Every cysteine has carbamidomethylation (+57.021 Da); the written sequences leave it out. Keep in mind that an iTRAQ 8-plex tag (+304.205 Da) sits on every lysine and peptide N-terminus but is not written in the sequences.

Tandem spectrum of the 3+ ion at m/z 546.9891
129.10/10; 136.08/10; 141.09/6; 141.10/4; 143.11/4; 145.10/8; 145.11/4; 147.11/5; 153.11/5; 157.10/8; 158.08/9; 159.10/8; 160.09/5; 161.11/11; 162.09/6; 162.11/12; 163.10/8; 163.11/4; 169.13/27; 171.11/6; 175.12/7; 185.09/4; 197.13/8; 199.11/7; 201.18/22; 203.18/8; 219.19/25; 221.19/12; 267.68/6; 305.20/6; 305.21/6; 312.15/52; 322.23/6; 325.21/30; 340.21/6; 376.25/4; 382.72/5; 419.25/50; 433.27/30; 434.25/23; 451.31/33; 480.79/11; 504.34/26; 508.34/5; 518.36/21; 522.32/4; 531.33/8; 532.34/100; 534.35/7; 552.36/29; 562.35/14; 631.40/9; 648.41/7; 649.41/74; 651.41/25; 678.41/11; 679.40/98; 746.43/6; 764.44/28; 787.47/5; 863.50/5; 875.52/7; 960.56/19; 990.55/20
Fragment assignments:
| m/z | ion |
|---|---|
| 451.31 | y1 |
| 552.36 | y2 |
| 649.41 | y3 |
| 325.21 | y3^2 |
| 764.44 | y4 |
| 382.72 | y4^2 |
| 863.50 | y5 |
| 960.56 | y6 |
| 480.79 | y6^2 |
| 419.25 | b1 |
| 532.34 | b2 |
| 679.40 | b3 |
| 875.52 | b5 |
| 990.55 | b6 |
| 534.35 | y2-H2O |
| 267.68 | y2-H2O^2 |
| 631.40 | y3-H2O |
| 746.43 | y4-H2O |
| 504.34 | a2 |
| 651.41 | a3 |
| 169.13 | int PV-CO |
| 171.11 | int PT-CO |
| 197.13 | int PV |
| 199.11 | int PT |
| 312.15 | int PVD |
| 305.21 | whole tag |
Candidate peptides:
* NLFPVDPTK, confident, 99%
Formula: C62[13C]14H123N17[15N]2O20; Cleavages seen: 8 of 8; Observed mass: 1637.945 Da

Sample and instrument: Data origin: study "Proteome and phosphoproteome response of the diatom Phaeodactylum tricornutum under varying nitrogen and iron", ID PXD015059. Taxon: Phaeodactylum tricornutum. Experimental condition: material: cells; fraction: fraction 4. Spectrometer: LTQ Orbitrap Velos.